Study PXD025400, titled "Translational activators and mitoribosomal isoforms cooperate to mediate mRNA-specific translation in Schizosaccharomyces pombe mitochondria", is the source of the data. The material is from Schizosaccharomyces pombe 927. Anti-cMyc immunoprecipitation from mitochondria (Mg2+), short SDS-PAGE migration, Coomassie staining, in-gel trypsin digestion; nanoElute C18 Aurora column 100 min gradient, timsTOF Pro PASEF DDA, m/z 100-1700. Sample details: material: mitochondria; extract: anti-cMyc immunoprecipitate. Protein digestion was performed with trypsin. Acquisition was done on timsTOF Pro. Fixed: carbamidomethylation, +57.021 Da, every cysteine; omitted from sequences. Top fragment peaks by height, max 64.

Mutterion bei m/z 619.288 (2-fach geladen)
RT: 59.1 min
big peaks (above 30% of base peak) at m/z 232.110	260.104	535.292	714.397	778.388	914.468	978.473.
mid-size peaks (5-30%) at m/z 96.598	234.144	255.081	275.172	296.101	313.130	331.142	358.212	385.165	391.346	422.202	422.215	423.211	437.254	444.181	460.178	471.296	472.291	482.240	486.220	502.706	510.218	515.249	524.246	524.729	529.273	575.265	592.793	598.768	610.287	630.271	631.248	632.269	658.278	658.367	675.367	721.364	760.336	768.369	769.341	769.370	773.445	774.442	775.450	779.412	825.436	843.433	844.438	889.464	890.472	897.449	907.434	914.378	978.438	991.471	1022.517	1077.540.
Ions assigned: 275.172: y3, 422.202: y4, 535.292: y5, 721.364: y6, 778.388: y7, 907.434: y8, 978.473: y9, 1077.540: y10, 260.104: b2, 331.142: b3, 460.178: b4, 843.433: y8-CH4SO, 914.468: y9-CH4SO, 313.130: b3-H2O, 232.110: a2, 610.287: precursor-H2O(2+)
ID: CVAEGWLM(+15.99)GAK (0.99)
PTMs: oxidation on M8 | Elemental formula: C53H84N14O16S2 | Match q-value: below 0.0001 | Protein: Probable proline dehydrogenase, mitochondrial (SPCC70.03c, O74524) | Species: Schizosaccharomyces pombe | Order not fixed by the main ion series: G9-K11